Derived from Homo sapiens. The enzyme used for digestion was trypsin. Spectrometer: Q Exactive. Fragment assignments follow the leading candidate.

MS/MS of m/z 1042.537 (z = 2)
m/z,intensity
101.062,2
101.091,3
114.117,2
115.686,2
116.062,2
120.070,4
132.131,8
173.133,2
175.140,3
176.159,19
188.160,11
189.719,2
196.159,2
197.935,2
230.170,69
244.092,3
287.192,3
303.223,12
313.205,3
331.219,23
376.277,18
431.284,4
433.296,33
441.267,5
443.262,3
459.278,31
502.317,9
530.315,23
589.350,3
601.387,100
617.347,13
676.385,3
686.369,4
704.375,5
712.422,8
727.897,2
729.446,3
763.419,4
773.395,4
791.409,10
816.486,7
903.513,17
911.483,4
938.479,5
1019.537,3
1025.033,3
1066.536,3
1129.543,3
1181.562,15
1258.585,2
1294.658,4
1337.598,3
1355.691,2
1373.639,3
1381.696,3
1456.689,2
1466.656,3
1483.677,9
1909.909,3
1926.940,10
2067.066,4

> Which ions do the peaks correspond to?
230.17 → whole tag
244.09 → int. QD
303.22 → a1
331.22 → b1
376.28 → y1
431.28 → a2
433.30 → y2
441.27 → b2-H2O
459.28 → b2
502.32 → a3
530.32 → b3
589.35 → a4
601.39 → y4
617.35 → b4
676.39 → a5
686.37 → b5-H2O
704.38 → b5
712.42 → y5-NH3
729.45 → y5
763.42 → a6
773.40 → b6-H2O
791.41 → b6
816.49 → y6
903.51 → y7
938.48 → b7
1066.54 → b8
1181.56 → b9
1466.66 → b12-NH3
1483.68 → b12

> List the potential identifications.
1. [TMT6plex]-TQASSSFQDSSQPAGK[TMT6plex] 99%

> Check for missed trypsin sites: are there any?
No missed cleavages.

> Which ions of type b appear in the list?
b1, b2, b3, b4, b5, b6, b7, b8, b9 and b12.

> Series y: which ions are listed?
y1, y2, y4, y5, y6 and y7.